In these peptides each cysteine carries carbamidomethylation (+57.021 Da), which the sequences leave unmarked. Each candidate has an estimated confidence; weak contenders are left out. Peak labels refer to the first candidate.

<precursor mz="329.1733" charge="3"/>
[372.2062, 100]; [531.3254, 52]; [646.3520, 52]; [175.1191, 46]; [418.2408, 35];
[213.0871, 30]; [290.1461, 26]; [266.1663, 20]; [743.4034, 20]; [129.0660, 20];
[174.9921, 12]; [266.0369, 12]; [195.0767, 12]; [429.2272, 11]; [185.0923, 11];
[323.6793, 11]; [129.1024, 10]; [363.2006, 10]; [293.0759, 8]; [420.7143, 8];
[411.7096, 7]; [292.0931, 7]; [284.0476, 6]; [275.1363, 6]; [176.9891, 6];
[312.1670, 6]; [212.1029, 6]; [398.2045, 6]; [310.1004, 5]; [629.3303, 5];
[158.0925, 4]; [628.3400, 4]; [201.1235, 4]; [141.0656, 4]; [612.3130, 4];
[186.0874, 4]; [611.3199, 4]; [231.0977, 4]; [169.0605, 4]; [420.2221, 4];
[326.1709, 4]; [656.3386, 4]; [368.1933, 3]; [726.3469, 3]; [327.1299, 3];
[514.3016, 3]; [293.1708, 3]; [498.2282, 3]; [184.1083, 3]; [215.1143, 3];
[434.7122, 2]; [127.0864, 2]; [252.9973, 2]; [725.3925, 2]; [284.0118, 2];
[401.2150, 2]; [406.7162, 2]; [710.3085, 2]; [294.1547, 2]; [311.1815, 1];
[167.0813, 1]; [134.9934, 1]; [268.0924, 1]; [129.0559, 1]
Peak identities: 175.1191 y1 +R, 290.1461 y2 +D, 418.2408 y3 +K, 531.3254 y4 +L, 266.1663 y4++, 646.3520 y5 +D, 323.6793 y5++, 743.4034 y6 +P, 372.2062 y6++, 429.2272 y7++ +N, 129.0660 b2 +GA, 158.0925 y1-NH3, 401.2150 y3-NH3, 514.3016 y4-NH3, 628.3400 y5-H2O, 629.3303 y5-NH3, 725.3925 y6-H2O, 363.2006 y6-H2O++, 420.2221 y7-H2O++, 420.7143 y7-NH3++, 215.1143 a3, 184.1083 int(NP-CO), 185.0923 int(PD-CO), 186.0874 int(AN), 212.1029 int(NP), 213.0871 int(PD), 326.1709 int(PDL), 327.1299 int(NPD)
ID: GANPDLKDR
Match confidence: 0.99
Error: -0.8 ppm; Precursor neutral mass: 984.498 Da; Order not fixed by the main ion series: G1-A2

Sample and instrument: This sample is of Homo sapiens origin. Enzymatic digestion was performed using trypsin. Fragmentation | HCD.